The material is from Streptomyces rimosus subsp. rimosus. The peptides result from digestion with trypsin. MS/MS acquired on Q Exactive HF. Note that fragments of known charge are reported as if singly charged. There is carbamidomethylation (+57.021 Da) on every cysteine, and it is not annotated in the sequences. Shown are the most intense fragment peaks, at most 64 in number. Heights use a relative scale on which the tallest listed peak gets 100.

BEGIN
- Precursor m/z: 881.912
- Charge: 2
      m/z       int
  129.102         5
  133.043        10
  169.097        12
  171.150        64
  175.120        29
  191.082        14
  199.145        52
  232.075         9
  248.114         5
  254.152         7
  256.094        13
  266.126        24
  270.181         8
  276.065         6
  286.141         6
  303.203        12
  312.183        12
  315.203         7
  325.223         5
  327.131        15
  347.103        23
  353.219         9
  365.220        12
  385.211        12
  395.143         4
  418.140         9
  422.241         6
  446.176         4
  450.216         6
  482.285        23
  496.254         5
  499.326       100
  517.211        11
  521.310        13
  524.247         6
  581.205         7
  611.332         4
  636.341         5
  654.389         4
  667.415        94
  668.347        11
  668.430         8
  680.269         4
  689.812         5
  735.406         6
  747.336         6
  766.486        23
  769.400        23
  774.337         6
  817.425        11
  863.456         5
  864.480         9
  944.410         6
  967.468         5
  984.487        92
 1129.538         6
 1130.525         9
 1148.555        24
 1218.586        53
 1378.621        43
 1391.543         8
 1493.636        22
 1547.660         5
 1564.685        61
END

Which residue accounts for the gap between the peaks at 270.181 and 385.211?
Between the peaks lies a gap of 115.030, matching aspartate (D), for which the residue mass is 115.027.

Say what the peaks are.
175.12	y1
312.18	y2
482.29	y4
611.33	y5
668.35	y6
769.40	y7
984.49	y9
1218.59	y11
1378.62	y12
689.81	y12(2+)
1493.64	y13
747.34	y13(2+)
1564.69	y14
199.15	b2
270.18	b3
385.21	b4
967.47	y9-NH3
1129.54	y10-H2O
1130.53	y10-NH3
1547.66	y14-NH3
774.34	y14-NH3(2+)
171.15	a2
232.08	internal CA
276.07	internal DC
286.14	internal VAD
347.10	internal ADC
395.14	internal CAY
418.14	internal ADCA
133.04	immonium C(cam)

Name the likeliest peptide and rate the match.
1) VVADCAYTNTGEGLHR	99%